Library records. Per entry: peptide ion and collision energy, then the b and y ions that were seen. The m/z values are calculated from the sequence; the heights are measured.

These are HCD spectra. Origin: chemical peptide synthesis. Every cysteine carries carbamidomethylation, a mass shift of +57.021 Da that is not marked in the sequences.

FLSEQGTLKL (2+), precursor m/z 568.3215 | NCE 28
1. (132.102, 20) (y1)
2. (260.197, 80) (y2)
3. (261.160, 240) (b2)
4. (348.192, 30) (b3)
5. (373.281, 30) (y3)
6. (474.329, 10) (y4)
7. (477.234, 10) (b4)
8. (494.787, 20) (y9^2+)
9. (531.350, 70) (y5)
10. (659.409, 70) (y6)
11. (763.362, 10) (b7)
12. (788.451, 80) (y7)
13. (875.483, 1000) (y8)
14. (988.567, 120) (y9)

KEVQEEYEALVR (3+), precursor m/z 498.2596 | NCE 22
1. (175.119, 120) (y1)
2. (194.139, 30) (y3^2+)
3. (229.658, 60) (y4^2+)
4. (243.140, 20) (b4^2+)
5. (258.145, 20) (b2)
6. (274.187, 250) (y2)
7. (294.179, 30) (y5^2+)
8. (307.661, 50) (b5^2+)
9. (357.213, 130) (b3)
10. (372.182, 140) (b6^2+)
11. (375.711, 220) (y6^2+)
12. (387.271, 400) (y3)
13. (453.714, 70) (b7^2+)
14. (458.309, 1000) (y4)
15. (485.272, 140) (b4)
16. (504.753, 30) (y8^2+)
17. (518.235, 130) (b8^2+)
18. (553.754, 60) (b9^2+)
19. (568.783, 10) (y9^2+)
20. (587.351, 710) (y5)
21. (610.296, 10) (b10^2+)
22. (614.314, 270) (b5)
23. (743.357, 680) (b6)
24. (750.414, 390) (y6)
25. (879.457, 40) (y7)
26. (906.420, 210) (b7)
27. (1035.463, 70) (b8)
28. (1106.500, 40) (b9)

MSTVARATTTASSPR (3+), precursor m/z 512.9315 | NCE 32
1. (175.119, 20) (y1)
2. (219.080, 80) (b2)
3. (272.172, 20) (y2)
4. (359.204, 40) (y3)
5. (446.236, 200) (y4)
6. (517.273, 110) (y5)
7. (524.281, 30) (y10^2+)
8. (559.799, 250) (y11^2+)
9. (609.333, 240) (y12^2+)
10. (618.321, 90) (y6)
11. (659.857, 730) (y13^2+)
12. (703.373, 1000) (y14^2+)
13. (719.368, 70) (y7)
14. (820.416, 30) (y8)
15. (891.453, 30) (y9)

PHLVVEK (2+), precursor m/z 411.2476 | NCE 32
1. (147.113, 450) (y1)
2. (235.119, 1000) (b2)
3. (276.155, 270) (y2)
4. (348.203, 220) (b3)
5. (362.721, 660) (y6^2+)
6. (375.224, 250) (y3)
7. (447.271, 220) (b4)
8. (474.292, 250) (y4)
9. (546.340, 90) (b5)
10. (587.376, 420) (y5)
11. (675.382, 40) (b6)
12. (724.435, 220) (y6)

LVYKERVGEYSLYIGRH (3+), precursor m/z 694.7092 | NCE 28
1. (156.077, 124) (y1)
2. (213.160, 281) (b2)
3. (241.645, 22) (y4^2+)
4. (323.177, 67) (y5^2+)
5. (369.199, 169) (y3)
6. (376.223, 22) (b3)
7. (379.719, 22) (y6^2+)
8. (395.235, 22) (b6^2+)
9. (423.235, 34) (y7^2+)
10. (482.283, 225) (y4)
11. (504.767, 22) (y8^2+)
12. (537.801, 45) (b9^2+)
13. (619.332, 34) (b10^2+)
14. (645.347, 337) (y5)
15. (662.848, 90) (b11^2+)
16. (719.390, 56) (b12^2+)
17. (725.383, 56) (y12^2+)
18. (758.431, 90) (y6)
19. (789.905, 169) (y13^2+)
20. (800.922, 34) (b13^2+)
21. (845.463, 124) (y7)
22. (853.952, 292) (y14^2+)
23. (935.484, 1000) (y15^2+)
24. (964.025, 56) (b16^2+)
25. (985.018, 90) (y16^2+)
26. (1008.526, 45) (y8)
27. (1074.594, 34) (b9)
28. (1194.590, 22) (y10)
29. (1324.690, 22) (b11)
30. (1437.774, 11) (b12)

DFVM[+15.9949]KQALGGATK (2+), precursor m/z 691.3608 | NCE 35
1. (147.113, 270) (y1)
2. (248.160, 390) (y2)
3. (263.103, 1000) (b2)
4. (319.198, 90) (y3)
5. (362.171, 430) (b3)
6. (376.219, 140) (y4)
7. (433.241, 500) (y5)
8. (437.261, 90) (y9^2+)
9. (509.206, 90) (b4)
10. (510.779, 200) (y10^2+)
11. (532.266, 20) (b10^2+)
12. (546.325, 270) (y6)
13. (560.313, 200) (y11^2+)
14. (617.362, 430) (y7)
15. (633.847, 90) (y12^2+)
16. (637.301, 10) (b5)
17. (745.420, 410) (y8)
18. (765.360, 40) (b6)
19. (836.397, 40) (b7)
20. (873.515, 420) (y9)
21. (949.481, 20) (b8)
22. (1020.551, 130) (y10)
23. (1119.619, 30) (y11)
24. (1134.561, 10) (b11)

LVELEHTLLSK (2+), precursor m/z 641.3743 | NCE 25
1. (147.113, 150) (y1)
2. (213.160, 730) (b2)
3. (234.145, 370) (y2)
4. (342.202, 420) (b3)
5. (347.229, 140) (y3)
6. (455.286, 90) (b4)
7. (460.313, 60) (y4)
8. (470.777, 110) (y8^2+)
9. (535.298, 1000) (y9^2+)
10. (561.361, 140) (y5)
11. (568.322, 40) (b10^2+)
12. (584.329, 60) (b5)
13. (584.832, 540) (y10^2+)
14. (698.420, 330) (y6)
15. (721.388, 70) (b6)
16. (822.436, 60) (b7)
17. (827.462, 320) (y7)
18. (935.520, 90) (b8)
19. (940.546, 290) (y8)
20. (1048.604, 150) (b9)
21. (1069.589, 650) (y9)
22. (1135.636, 100) (b10)
23. (1168.657, 30) (y10)

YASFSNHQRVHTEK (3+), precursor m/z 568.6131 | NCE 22
1. (147.113, 20) (y1)
2. (235.108, 250) (b2)
3. (322.140, 30) (b3)
4. (449.249, 10) (y7^2+)
5. (514.262, 40) (y4)
6. (574.800, 20) (y9^2+)
7. (618.316, 90) (y10^2+)
8. (691.850, 110) (y11^2+)
9. (735.366, 1000) (y12^2+)
10. (770.884, 220) (y13^2+)
11. (779.363, 40) (b13^2+)

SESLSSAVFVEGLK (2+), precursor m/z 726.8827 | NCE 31
1. (147.113, 130) (y1)
2. (217.082, 720) (b2)
3. (260.197, 50) (y2)
4. (304.114, 570) (b3)
5. (317.218, 210) (y3)
6. (417.198, 50) (b4)
7. (446.261, 220) (y4)
8. (504.230, 30) (b5)
9. (545.329, 160) (y5)
10. (575.329, 10) (y11^2+)
11. (662.299, 10) (b7)
12. (692.398, 400) (y6)
13. (791.466, 360) (y7)
14. (862.503, 300) (y8)
15. (949.535, 500) (y9)
16. (1036.567, 1000) (y10)
17. (1149.651, 160) (y11)
18. (1236.683, 310) (y12)

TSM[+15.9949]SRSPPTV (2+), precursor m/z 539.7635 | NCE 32
1. (118.086, 370) (y1)
2. (189.087, 500) (b2)
3. (219.134, 140) (y2)
4. (290.131, 50) (b5^2+)
5. (316.187, 400) (y3)
6. (333.647, 190) (b6^2+)
7. (336.122, 50) (b3)
8. (382.174, 840) (b7^2+)
9. (413.239, 670) (y4)
10. (430.700, 600) (b8^2+)
11. (481.224, 320) (b9^2+)
12. (489.240, 60) (y9^2+)
13. (500.271, 100) (y5)
14. (579.255, 420) (b5)
15. (656.373, 140) (y6)
16. (666.288, 1000) (b6)
17. (743.405, 870) (y7)
18. (763.340, 150) (b7)
19. (860.393, 80) (b8)
20. (890.440, 660) (y8)
21. (961.441, 570) (b9)
22. (977.472, 120) (y9)

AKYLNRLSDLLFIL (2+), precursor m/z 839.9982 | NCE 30
1. (132.102, 10) (y1)
2. (200.139, 80) (b2)
3. (245.186, 240) (y2)
4. (363.203, 30) (b3)
5. (392.254, 40) (y3)
6. (476.287, 20) (b4)
7. (531.291, 200) (b9^2+)
8. (587.833, 570) (b10^2+)
9. (644.375, 940) (b11^2+)
10. (717.909, 1000) (b12^2+)
11. (746.431, 50) (b6)
12. (774.451, 230) (b13^2+)
13. (859.515, 40) (b7)
14. (946.547, 30) (b8)
15. (1061.574, 140) (b9)
16. (1174.658, 140) (b10)
17. (1203.710, 30) (y10)
18. (1287.742, 340) (b11)
19. (1316.794, 30) (y11)
20. (1434.810, 240) (b12)
21. (1479.857, 50) (y12)